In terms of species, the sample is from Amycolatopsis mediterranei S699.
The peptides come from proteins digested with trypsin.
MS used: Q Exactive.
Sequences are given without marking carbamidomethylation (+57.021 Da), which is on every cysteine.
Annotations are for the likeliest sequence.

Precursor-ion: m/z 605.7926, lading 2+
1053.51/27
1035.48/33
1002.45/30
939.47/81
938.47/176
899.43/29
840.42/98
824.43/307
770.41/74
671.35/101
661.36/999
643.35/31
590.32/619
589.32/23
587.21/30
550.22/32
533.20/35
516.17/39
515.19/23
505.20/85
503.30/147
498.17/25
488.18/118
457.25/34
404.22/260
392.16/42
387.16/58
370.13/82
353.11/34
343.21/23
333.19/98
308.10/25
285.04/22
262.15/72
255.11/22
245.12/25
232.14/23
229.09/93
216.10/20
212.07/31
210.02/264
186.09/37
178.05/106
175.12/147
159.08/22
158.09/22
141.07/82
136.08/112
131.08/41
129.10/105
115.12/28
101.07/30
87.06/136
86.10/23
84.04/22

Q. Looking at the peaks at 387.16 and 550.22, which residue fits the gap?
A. The gap amounts to 163.06; the matching residue is tyrosine (Y) at residue mass 163.06.

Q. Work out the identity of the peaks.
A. 87.06 = immonium N, 131.08 = a2, 136.08 = immonium Y, 141.07 = b2-H2O, 158.09 = y1-NH3, 159.08 = b2, 175.12 = y1, 216.10 = TN internal, 229.09 = NN internal, 245.12 = a3, 255.11 = b3-H2O, 262.15 = y2, 333.19 = y3, 370.13 = b4-NH3, 387.16 = b4, 392.16 = NNY internal, 404.22 = y4, 503.30 = y5, 533.20 = b5-NH3, 550.22 = b5, 590.32 = y6, 643.35 = y7-H2O, 661.36 = y7, 824.43 = y8, 938.47 = y9, 1035.48 = y10-NH3

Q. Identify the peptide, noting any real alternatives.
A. GTNNYASVAASR
Probability correct: 0.99

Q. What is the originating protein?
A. Trypsin-like serine protease (RAM_14115, A0A9R0NVC9), residues 220 to 231.

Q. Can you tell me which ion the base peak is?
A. The identity of the m/z 661.36 peak is y7: the last 7 residues (ASVAASR), charge 1+.

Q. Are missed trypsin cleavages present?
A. Missed sites: 0.

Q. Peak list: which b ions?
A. b2, b4 and b5.